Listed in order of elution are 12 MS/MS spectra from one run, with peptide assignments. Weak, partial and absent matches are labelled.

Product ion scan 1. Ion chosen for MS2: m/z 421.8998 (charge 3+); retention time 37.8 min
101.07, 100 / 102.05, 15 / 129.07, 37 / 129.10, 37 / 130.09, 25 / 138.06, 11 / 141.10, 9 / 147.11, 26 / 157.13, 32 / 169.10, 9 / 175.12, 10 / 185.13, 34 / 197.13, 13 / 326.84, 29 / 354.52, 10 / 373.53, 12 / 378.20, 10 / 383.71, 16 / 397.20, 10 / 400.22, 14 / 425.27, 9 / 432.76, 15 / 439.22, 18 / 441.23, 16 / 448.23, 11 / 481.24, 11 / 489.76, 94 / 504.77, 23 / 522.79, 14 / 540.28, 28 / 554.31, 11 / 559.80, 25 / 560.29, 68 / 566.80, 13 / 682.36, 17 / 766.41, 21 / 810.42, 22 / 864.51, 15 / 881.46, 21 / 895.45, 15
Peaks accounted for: 175.12 y1 +R, 425.27 y3 +HI, 554.31 y4 +E, 682.36 y5 +Q, 810.42 y6 +Q, 881.46 y7 +A, 441.23 y7 2+, 489.76 y8 2+ +P, 326.84 y8 3+, 540.28 y9 2+ +T, 185.13 b2 +LA, 397.20 y6-NH3 2+, 481.24 y8-NH3 2+, 566.80 y10-H2O 2+, 157.13 a2, 101.07 imm. Q, 102.05 imm. E
First choice: LATPAQQEHIR
Confidence: 99%
Calculated mass: 1262.6731 Da
Precursor error: +3.5 ppm
Bond coverage: 8 of 10
Precursor neutral mass: 1262.678 Da

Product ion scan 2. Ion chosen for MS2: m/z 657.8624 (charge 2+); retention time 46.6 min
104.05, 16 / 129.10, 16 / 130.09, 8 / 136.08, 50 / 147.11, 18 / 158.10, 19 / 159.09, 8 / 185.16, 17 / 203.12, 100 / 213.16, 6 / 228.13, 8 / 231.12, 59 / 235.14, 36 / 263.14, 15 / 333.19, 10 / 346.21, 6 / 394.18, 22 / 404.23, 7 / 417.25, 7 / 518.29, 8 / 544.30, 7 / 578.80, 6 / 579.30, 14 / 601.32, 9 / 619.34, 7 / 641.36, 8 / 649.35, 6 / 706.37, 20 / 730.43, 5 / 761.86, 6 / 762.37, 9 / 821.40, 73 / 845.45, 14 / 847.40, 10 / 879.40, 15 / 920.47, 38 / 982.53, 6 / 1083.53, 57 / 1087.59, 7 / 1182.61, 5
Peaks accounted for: 147.11 y1 +K, 333.19 y2 +W, 404.23 y3 +A, 730.43 y6 +VQV, 845.45 y7 +D, 1087.59 y9 +NK, 544.30 y9 2+, 601.32 y10 2+ +N, 228.13 b2 +LN, 982.53 b9, 129.10 y1-H2O, 130.09 y1-NH3, 649.35 precursor-NH3 2+, 159.09 imm. W
First choice: LNNKDVQVAWK
Confidence: 90%
Calculated mass: 1313.7092 Da
Precursor error: +0.8 ppm
Bond coverage: 7 of 10
Precursor neutral mass: 1313.710 Da
Apparently also in the isolation window: MVYVDSTTAQAK (2+), giving 231.12 b2, 346.21 y3, 394.18 b3, 417.25 y4, 518.29 y5, 619.34 y6, 706.37 y7, 821.40 y8, 920.47 y9, 1083.53 y10, 1182.61 y11

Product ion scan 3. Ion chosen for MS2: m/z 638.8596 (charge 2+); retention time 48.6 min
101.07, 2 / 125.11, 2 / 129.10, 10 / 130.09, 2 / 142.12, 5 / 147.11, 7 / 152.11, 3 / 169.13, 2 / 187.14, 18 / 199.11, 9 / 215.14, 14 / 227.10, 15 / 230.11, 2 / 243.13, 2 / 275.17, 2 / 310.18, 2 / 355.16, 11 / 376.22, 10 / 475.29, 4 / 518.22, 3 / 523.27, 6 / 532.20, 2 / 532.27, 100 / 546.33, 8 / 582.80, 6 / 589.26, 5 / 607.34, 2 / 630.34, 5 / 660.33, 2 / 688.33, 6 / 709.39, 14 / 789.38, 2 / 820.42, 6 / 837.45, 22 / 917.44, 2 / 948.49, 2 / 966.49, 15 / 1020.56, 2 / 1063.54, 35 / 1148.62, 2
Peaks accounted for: 147.11 y1 +K, 1020.56 y10, 1148.62 y11 +Q, 129.10 y1-H2O, 130.09 y1-NH3, 355.16 b3-NH3, 630.34 precursor-NH3 2+, 101.07 imm. Q
First choice: KQDLTSAISSVK
Confidence: 90%
Calculated mass: 1275.7034 Da
Precursor error: +1.0 ppm
Bond coverage: 3 of 11
Precursor neutral mass: 1275.705 Da
Apparently also in the isolation window: LTPEQYAVTQK (2+), giving 215.14 b2, 275.17 y2, 376.22 y3, 475.29 y4, 546.33 y5, 709.39 y6, 837.45 y7, 966.49 y8, 1063.54 y9

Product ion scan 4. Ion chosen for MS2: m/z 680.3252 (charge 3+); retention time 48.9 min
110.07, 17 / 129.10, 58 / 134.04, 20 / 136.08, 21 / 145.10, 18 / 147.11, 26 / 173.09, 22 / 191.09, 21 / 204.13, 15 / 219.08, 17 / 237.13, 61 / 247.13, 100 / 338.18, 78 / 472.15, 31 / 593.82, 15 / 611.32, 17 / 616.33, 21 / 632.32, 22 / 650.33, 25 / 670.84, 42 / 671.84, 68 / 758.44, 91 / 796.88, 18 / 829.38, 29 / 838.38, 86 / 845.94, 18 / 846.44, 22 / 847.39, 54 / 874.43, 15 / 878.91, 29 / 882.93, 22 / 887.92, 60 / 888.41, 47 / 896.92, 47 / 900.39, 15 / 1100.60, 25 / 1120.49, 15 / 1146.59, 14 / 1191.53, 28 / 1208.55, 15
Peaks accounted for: 134.04 y1 +D, 247.13 y2 +I, 237.13 b2 +VH, 338.18 b3 +T, 650.33 b6 +PNT, 1120.49 b10, 1191.53 b11 +A, 847.39 b16 2+, 896.92 b17 2+ +V, 632.32 b6-H2O, 838.38 b16-H2O 2+, 887.92 b17-H2O 2+, 888.41 b17-NH3 2+, 110.07 imm. H
First choice: VHTPNTPEDEAKDTGTVID
Confidence: 90%
Calculated mass: 2037.9491 Da
Precursor error: +2.3 ppm
Bond coverage: 8 of 18
Precursor neutral mass: 2037.954 Da

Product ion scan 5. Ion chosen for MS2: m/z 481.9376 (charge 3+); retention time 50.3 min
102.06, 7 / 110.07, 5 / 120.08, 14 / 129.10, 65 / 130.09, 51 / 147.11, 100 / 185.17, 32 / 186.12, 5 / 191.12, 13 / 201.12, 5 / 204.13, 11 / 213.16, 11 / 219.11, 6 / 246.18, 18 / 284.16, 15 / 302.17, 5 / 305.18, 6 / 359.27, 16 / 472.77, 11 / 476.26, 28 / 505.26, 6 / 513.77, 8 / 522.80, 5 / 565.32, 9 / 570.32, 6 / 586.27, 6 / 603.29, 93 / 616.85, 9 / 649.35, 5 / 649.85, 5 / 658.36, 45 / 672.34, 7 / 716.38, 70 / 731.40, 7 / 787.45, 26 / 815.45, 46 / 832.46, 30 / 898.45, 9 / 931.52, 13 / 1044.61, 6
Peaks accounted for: 147.11 y1 +K, 204.13 y2 +G, 305.18 y3 +T, 565.32 y10 2+, 658.36 y12 2+ +GE, 186.12 b2 +KG, 513.77 b9 2+, 570.32 b10 2+ +L, 649.35 b12 2+ +TG, 129.10 y1-H2O, 130.09 y1-NH3, 201.12 y4-NH3 2+, 505.26 b9-NH3 2+, 476.26 precursor-NH3 3+, 102.06 imm. E, 649.85 b12 2+ M+1
First choice: KGELRPMVDLTGK
Confidence: 99%
Calculated mass: 1442.7915 Da
Precursor error: -0.4 ppm
Bond coverage: 7 of 12
Precursor neutral mass: 1442.791 Da
Apparently also in the isolation window: VLSTLVTNDNLKK (3+), giving 213.16 b2, 731.40 y6, 832.46 y7, 931.52 y8, 1044.61 y9

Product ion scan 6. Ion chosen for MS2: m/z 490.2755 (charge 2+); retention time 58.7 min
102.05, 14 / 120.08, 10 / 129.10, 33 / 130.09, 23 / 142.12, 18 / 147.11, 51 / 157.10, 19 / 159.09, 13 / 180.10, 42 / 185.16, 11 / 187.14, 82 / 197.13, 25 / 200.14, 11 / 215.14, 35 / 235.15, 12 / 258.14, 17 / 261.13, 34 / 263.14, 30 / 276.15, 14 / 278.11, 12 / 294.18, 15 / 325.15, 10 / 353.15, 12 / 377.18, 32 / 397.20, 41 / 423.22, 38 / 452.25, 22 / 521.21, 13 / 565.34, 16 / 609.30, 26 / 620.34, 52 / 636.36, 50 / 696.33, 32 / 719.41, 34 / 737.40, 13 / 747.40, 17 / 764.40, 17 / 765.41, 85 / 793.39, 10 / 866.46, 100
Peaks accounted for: 147.11 y1 +K, 294.18 y2 +F, 452.25 y4 +SA, 565.34 y5 +L, 636.36 y6 +A, 765.41 y7 +E, 866.46 y8 +T, 215.14 b2 +IT, 129.10 y1-H2O, 130.09 y1-NH3, 747.40 y7-H2O, 197.13 b2-H2O, 187.14 a2, 102.05 imm. E, 120.08 imm. F
First choice: ITEALSAFK
Confidence: 99%
Calculated mass: 978.5386 Da
Precursor error: -2.2 ppm
Bond coverage: 7 of 8
Precursor neutral mass: 978.536 Da
Apparently also in the isolation window: EGPSWFEK (2+), giving 276.15 y2, 423.22 y3, 609.30 y4, 696.33 y5, 793.39 y6

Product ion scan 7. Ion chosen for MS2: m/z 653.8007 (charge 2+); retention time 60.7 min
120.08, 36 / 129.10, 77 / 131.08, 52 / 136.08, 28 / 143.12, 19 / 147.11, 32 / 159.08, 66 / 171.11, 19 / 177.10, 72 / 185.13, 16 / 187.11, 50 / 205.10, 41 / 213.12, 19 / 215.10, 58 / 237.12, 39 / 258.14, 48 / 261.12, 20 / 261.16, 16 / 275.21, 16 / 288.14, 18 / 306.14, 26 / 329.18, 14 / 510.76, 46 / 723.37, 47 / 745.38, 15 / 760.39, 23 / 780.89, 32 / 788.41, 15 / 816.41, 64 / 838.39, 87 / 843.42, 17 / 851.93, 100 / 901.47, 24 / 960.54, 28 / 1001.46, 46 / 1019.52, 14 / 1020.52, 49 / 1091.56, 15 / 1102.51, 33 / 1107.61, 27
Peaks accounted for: 147.11 y1 +K, 723.37 y7, 838.39 y8 +D, 1001.46 y9 +Y, 1102.51 y10 +T, 205.10 b2 +GF, 306.14 b3 +T, 129.10 y1-H2O, 288.14 b3-H2O, 177.10 a2, 120.08 imm. F, 136.08 imm. Y
First choice: GFTYDAGADYVK
Confidence: 90%
Calculated mass: 1305.5877 Da
Precursor error: -0.7 ppm
Bond coverage: 5 of 11
Precursor neutral mass: 1305.587 Da
Apparently also in the isolation window: SAVAAAMNHFGVTEADLKK (3+), giving 159.08 b2, 258.14 b3, 275.21 y2, 329.18 b4, 960.54 y9, 1107.61 y10

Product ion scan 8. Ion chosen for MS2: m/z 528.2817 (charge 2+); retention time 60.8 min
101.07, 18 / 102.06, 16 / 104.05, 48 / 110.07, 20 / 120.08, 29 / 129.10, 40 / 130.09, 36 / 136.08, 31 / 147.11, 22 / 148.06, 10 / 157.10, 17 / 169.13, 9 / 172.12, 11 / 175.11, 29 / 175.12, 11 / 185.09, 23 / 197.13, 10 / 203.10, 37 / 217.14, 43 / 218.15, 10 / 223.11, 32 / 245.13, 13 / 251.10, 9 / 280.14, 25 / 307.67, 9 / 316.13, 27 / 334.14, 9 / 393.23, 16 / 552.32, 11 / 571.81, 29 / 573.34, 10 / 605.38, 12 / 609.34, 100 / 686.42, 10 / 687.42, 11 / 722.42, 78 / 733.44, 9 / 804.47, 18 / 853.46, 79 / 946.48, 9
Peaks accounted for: 175.12 y1 +R, 552.32 y4 +TIY, 609.34 y5 +G, 722.42 y6 +L, 853.46 y7 +M, 203.10 b2 +TT, 334.14 b3 +M, 185.09 b2-H2O, 316.13 b3-H2O, 175.11 a2, 217.14 ML-CO internal, 245.13 ML internal, 104.05 imm. M, 136.08 imm. Y
First choice: TTMLGTIYR
Confidence: 99%
Calculated mass: 1054.5481 Da
Precursor error: +0.7 ppm
Bond coverage: 5 of 8
Precursor neutral mass: 1054.549 Da
Apparently also in the isolation window: AAHLPEQM[+15.9949]IQNIAK (3+), giving 147.11 y1, 218.15 y2, 280.14 b3, 393.23 b4, 573.34 y5, 686.42 y6

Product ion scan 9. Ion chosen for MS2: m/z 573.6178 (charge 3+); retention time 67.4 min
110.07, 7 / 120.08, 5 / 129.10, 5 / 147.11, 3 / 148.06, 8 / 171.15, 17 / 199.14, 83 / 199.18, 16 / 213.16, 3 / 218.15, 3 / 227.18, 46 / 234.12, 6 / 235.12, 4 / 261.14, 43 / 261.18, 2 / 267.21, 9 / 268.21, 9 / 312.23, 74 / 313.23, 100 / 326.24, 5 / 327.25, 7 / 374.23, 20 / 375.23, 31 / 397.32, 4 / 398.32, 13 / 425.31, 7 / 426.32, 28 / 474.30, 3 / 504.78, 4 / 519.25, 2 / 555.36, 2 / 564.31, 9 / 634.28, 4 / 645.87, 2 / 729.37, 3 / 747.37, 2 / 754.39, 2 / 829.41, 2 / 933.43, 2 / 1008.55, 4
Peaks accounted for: 519.25 y5, 634.28 y6 +D, 747.37 y7 +L, 933.43 y9 +DA, 729.37 y14 2+, 234.12 a2, 120.08 imm. F
First choice: NFPDKAIDALDEAGSR
Confidence: 90%
Calculated mass: 1717.8271 Da
Precursor error: +2.6 ppm
Bond coverage: 5 of 15
Precursor neutral mass: 1717.832 Da

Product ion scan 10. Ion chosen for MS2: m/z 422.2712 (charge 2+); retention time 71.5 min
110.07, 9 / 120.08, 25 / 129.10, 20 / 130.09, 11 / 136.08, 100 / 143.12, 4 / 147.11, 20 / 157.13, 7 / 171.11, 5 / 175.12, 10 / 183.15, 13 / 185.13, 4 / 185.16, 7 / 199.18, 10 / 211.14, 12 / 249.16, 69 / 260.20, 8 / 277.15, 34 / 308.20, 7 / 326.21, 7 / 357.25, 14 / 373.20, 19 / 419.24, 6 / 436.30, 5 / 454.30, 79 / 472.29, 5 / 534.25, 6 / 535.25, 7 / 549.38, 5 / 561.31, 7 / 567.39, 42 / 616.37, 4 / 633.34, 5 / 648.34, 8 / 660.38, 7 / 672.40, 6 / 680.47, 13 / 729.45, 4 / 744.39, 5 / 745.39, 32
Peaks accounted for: 147.11 y1 +K, 260.20 y2 +L, 357.25 y3 +P, 454.30 y4 +P, 567.39 y5 +L, 680.47 y6 +L, 277.15 b2 +YL, 129.10 y1-H2O, 130.09 y1-NH3, 436.30 y4-H2O, 249.16 a2, 183.15 LP-CO internal, 211.14 LP internal, 308.20 LPP internal, 136.08 imm. Y
First choice: YLLPPLK
Confidence: 99%
Calculated mass: 842.5266 Da
Precursor error: +1.5 ppm
Bond coverage: 6 of 6
Precursor neutral mass: 842.528 Da

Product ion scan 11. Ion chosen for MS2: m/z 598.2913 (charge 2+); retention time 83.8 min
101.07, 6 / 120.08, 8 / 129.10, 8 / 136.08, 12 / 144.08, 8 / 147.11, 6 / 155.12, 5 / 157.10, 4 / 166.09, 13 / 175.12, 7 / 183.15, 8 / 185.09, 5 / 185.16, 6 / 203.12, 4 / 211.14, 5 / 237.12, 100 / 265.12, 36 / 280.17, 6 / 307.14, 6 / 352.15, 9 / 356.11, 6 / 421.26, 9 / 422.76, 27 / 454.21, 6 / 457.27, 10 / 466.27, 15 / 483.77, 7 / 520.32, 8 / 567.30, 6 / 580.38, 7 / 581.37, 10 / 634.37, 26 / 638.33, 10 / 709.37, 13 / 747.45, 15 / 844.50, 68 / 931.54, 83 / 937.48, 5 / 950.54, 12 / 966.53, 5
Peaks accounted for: 147.11 y1 +K, 307.14 y2 +C[+57.0215], 454.21 y3 +F, 567.30 y4 +L, 638.33 y5 +A, 709.37 y6 +A, 937.48 y8 +DL, 129.10 y1-H2O, 356.11 b3-H2O, 120.08 imm. F
First choice: EEDLAALFC[+57.0215]K
Confidence: 90%
Calculated mass: 1194.5591 Da
Precursor error: +7.5 ppm
Bond coverage: 7 of 9
Precursor neutral mass: 1194.568 Da
Apparently also in the isolation window: TYSPLNVVFR (2+), giving 175.12 y1, 265.12 b2, 352.15 b3, 421.26 y3, 520.32 y4, 634.37 y5, 747.45 y6, 844.50 y7, 931.54 y8

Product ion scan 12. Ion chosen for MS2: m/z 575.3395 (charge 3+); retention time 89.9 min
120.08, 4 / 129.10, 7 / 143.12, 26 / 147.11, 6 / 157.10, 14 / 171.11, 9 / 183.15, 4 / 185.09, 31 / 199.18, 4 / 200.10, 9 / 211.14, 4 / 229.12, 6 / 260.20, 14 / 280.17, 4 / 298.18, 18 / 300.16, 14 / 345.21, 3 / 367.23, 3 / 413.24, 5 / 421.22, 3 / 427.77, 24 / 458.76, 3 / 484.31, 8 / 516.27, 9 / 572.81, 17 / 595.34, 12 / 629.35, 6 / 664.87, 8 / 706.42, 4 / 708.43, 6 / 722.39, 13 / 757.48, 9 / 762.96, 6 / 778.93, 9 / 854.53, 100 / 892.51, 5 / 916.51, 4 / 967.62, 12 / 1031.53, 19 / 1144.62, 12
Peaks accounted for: 706.42 y13 2+, 762.96 y14 2+ +L, 200.10 b2 +AQ
First choice: AQLLDAVKDANAIIIR
Confidence: 60%
Precursor neutral mass: 1722.997 Da

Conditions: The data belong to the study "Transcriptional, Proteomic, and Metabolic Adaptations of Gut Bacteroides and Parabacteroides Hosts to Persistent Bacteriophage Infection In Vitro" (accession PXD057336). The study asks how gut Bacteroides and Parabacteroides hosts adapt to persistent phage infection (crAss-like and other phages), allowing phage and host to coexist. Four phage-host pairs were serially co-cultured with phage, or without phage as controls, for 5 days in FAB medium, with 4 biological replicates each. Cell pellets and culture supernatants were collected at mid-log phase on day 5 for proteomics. Protease used: trypsin. The instrument was Orbitrap Exploris 480, and the fragmentation method was HCD.